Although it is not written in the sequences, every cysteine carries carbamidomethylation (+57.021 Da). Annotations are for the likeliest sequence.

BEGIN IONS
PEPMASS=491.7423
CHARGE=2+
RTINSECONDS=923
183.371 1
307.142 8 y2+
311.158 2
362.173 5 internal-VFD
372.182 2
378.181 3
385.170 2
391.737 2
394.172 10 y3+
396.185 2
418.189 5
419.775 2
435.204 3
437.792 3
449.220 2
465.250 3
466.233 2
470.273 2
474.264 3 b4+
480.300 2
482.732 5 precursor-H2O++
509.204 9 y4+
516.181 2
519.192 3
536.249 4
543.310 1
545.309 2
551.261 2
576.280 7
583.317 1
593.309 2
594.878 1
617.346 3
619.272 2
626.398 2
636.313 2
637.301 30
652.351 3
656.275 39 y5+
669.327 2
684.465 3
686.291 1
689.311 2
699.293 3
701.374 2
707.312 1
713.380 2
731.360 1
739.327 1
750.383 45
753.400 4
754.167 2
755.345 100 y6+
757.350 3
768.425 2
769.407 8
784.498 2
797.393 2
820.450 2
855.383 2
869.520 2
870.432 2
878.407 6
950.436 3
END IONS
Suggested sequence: NIVFDSCK, 0.95
Theoretical neutral mass: 981.4590 Da; Mass error: +11.3 ppm; Matched intensity: 47%; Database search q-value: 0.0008; Measured neutral mass: 981.470 Da; Order taken from the database: N1-I2, C7-K8

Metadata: The sample was taken from Phytophthora nicotianae. Protein digestion was performed with trypsin. Instrument = timsTOF Pro.